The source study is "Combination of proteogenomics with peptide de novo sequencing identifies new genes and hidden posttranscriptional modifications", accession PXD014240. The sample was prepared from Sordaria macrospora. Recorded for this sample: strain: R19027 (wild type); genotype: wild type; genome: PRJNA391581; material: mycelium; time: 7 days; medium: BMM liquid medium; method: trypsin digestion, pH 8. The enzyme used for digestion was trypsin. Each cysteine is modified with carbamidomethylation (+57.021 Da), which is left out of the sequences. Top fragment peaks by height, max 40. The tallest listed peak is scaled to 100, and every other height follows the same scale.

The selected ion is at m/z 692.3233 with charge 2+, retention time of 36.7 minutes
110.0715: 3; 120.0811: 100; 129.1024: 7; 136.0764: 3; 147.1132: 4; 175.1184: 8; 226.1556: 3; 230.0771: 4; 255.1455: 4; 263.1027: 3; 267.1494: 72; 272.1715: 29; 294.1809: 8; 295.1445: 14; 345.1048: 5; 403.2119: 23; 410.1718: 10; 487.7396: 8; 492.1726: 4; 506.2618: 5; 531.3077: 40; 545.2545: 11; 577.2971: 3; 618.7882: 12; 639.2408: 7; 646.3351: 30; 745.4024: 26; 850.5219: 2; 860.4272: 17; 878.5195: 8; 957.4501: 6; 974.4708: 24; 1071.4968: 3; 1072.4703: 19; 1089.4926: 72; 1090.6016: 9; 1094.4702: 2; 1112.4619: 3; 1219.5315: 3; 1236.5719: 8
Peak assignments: 175.1184 y1 +R; 272.1715 y2 +P; 403.2119 y3 +M; 531.3077 y4 +K; 646.3351 y5 +D; 745.4024 y6 +V; 860.4272 y7 +D; 974.4708 y8 +N; 487.7396 y8++; 1089.4926 y9 +D; 545.2545 y9++; 1236.5719 y10 +F; 618.7882 y10++; 295.1445 b2 +FF; 410.1718 b3 +D; 639.2408 b5 +ND; 1112.4619 b9; 255.1455 y2-NH3; 957.4501 y8-NH3; 1071.4968 y9-H2O; 1072.4703 y9-NH3; 1219.5315 y10-NH3; 1094.4702 b9-H2O; 267.1494 a2; 230.0771 internal DN; 263.1027 internal FD; 345.1048 internal DND; 492.1726 internal FDND; 120.0811 imm(F)
Top hit: FFDNDVDKMPR
Confidence: near certain, 99%
PTMs: none
Elemental formula: C61H90N16O19S
Monoisotopic mass: 1382.6289 Da
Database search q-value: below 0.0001
Organism: Sordaria macrospora
Measured neutral mass: 1382.632 Da